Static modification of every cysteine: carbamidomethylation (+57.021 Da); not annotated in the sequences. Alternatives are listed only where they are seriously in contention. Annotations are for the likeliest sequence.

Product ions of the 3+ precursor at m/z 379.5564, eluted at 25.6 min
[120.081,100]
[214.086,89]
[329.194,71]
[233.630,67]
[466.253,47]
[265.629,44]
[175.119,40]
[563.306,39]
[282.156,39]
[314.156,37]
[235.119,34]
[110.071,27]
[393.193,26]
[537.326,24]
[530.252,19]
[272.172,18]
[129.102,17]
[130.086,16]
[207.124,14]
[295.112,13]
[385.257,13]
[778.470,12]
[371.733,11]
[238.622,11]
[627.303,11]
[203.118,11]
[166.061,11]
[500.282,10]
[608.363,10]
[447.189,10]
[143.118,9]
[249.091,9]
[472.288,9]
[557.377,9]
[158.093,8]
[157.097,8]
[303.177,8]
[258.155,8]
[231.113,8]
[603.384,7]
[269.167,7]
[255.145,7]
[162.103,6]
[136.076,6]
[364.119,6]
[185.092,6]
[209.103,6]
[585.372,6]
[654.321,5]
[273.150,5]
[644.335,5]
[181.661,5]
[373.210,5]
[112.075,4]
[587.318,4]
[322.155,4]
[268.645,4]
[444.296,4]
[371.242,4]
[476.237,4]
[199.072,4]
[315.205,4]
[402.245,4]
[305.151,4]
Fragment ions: 110.071 (imm H); 158.093 (y1-NH3); 175.119 (y1); 185.092 (b2-H2O); 269.167 (y4(2+)); 537.326 (y4); 608.363 (y5); 778.470 (y7)
Sequences that fit:
#1 TTGVGLAPHKR | 90%
Mods: none | Molecular formula: C49H85N17O14 | Calculated monoisotopic mass: 1135.6462 Da | Error: +1.0 ppm | Matched intensity: 12% | Cleavages seen: 4 of 10 | Observed mass: 1135.647 Da
Probable co-eluting peptide: NGSDLPR, 2+, precursor 379.69. Ions: 272.172 (y2); 385.257 (y3); 500.282 (y4); 587.318 (y5); 644.335 (y6)

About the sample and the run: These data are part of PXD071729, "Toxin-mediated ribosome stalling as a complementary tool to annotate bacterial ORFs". The specimen is from Mycobacterium tuberculosis H37Rv. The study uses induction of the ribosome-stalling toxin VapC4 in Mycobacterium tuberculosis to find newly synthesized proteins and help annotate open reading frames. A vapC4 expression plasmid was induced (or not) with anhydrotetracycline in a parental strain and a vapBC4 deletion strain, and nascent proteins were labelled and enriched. The protease used was trypsin. The mass spectrometer used for acquisition was Orbitrap Eclipse.